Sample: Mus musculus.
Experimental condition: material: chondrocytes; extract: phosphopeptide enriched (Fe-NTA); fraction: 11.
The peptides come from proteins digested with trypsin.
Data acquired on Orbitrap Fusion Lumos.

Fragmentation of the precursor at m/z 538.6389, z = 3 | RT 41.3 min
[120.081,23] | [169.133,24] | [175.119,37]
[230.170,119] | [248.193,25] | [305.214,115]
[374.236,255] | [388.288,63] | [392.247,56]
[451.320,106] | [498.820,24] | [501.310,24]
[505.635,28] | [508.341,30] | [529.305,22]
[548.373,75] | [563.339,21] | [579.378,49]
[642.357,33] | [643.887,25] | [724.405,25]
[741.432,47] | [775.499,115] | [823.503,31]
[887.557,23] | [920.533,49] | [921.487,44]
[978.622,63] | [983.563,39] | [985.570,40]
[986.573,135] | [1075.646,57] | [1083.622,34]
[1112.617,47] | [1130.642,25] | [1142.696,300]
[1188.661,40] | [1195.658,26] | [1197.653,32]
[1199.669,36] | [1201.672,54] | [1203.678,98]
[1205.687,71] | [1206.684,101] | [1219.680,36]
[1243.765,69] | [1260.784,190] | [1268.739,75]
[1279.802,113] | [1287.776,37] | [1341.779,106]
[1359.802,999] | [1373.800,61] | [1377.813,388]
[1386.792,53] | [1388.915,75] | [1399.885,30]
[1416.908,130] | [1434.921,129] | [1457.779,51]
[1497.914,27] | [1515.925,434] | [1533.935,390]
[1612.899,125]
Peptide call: (tmtpro)-S(ph)PGGRPVQK(tmtpro) (0.90)
Modified residues: a TMTpro tag on the N-terminus, phosphorylation on S1 and a TMTpro tag on K9; Formula: C55[13C]14H119N16[15N]4O21P; Calculated monoisotopic mass: 1612.8947 Da; Bonds covered: 4 of 8; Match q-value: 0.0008; Protein: Mitochondrial fission regulator 2 (Mtfr2, Q8VED8); Location: 304-312; Protein's organism: Mus musculus; Precursor neutral mass: 1612.895 Da
Ions assigned: {"y1": 451.320, "y2": 579.378, "y4": 775.499, "y8": 1142.696, "y8-NH3++": 563.339, "b5-H3PO4": 741.432, "intact tag": 305.214}